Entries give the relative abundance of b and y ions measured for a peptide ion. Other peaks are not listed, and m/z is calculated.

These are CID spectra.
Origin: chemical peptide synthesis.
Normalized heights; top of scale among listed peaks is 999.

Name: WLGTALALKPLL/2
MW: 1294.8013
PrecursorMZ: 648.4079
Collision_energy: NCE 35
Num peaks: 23
245.19 20 y2
300.17 170 b2
342.24 669 y3
357.19 50 b3
458.24 60 b4
470.33 779 y4
526.32 60 b10(2+)
529.28 180 b5
555.37 10 y11(2+)
582.86 120 b11(2+)
583.42 519 y5
642.36 30 b6
654.45 170 y6
713.40 270 b7
767.54 450 y7
826.48 599 b8
838.58 250 y8
939.62 80 y9
954.58 999 b9
996.65 789 y10
1051.63 40 b10
1109.73 30 y11
1164.71 60 b11

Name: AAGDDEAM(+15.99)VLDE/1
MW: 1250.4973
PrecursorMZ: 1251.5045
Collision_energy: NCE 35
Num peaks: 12
475.24 30 y4
559.20 20 b6
622.28 100 y5
630.24 90 b7
693.31 70 y6
777.27 220 b8
822.35 40 y7
876.34 809 b9
937.38 30 y8
989.42 839 b10
1104.45 999 b11
1109.43 140 y10

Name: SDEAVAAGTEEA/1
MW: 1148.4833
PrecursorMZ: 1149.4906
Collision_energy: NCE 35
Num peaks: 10
502.21 20 b5
573.25 50 b6
577.25 40 y6
644.29 30 b7
648.28 150 y7
701.31 20 b8
818.39 20 y9
931.40 40 b10
947.43 20 y10
1060.44 999 b11

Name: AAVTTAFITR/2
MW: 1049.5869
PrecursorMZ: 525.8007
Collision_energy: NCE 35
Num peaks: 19
175.12 50 y1
242.15 190 b3
276.17 250 y2
343.20 220 b4
354.71 40 y6(2+)
389.25 260 y3
405.23 120 y7(2+)
444.25 240 b5
454.76 529 y8(2+)
490.28 220 y9(2+)
515.28 330 b6
536.32 789 y4
607.36 689 y5
662.35 150 b7
708.40 599 y6
775.43 230 b8
809.45 999 y7
876.48 90 b9
908.52 230 y8

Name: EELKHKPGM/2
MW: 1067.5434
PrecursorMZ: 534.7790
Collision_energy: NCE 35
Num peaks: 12
259.09 166 b2
304.13 666 y3
349.19 83 y6(2+)
372.18 83 b3
405.74 916 y7(2+)
432.23 583 y4
460.25 333 b8(2+)
470.26 166 y8(2+)
569.29 999 y5
697.38 250 y6
765.43 416 b6
810.47 166 y7